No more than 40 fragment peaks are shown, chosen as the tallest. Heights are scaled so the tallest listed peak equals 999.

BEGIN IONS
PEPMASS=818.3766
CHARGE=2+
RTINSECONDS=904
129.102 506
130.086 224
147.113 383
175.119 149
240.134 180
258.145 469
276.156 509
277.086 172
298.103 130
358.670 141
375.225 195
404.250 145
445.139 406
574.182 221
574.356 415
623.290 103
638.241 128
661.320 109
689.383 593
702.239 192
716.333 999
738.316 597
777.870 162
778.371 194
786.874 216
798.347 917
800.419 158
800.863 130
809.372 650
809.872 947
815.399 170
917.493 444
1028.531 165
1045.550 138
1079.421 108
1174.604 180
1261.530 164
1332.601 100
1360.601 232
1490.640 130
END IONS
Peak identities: {"147.113": "y1", "276.156": "y2", "404.250": "y3", "574.356": "y5", "1360.601": "b12", "129.102": "y1-H2O", "130.086": "y1-NH3", "258.145": "y2-H2O", "800.419": "y7-NH3", "298.103": "b3-H2O", "445.139": "b4-H2O", "574.182": "b5-H2O", "702.239": "b6-H2O", "809.372": "parent-H2O++", "809.872": "parent-NH3++", "277.086": "internal EM[Oxidation]"}
What it could be:
  EGEM[Oxidation]EQVENGLKEK (90%)
Modified residues: oxidation on M4
Elemental formula: C66H110N18O28S
Explained intensity: 47%
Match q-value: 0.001
Measured neutral mass: 1634.739 Da
Order not fixed by the main ion series: E1-N9, G10-L11

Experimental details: enzyme=trypsin. The spectra were recorded on Q Exactive HF-X.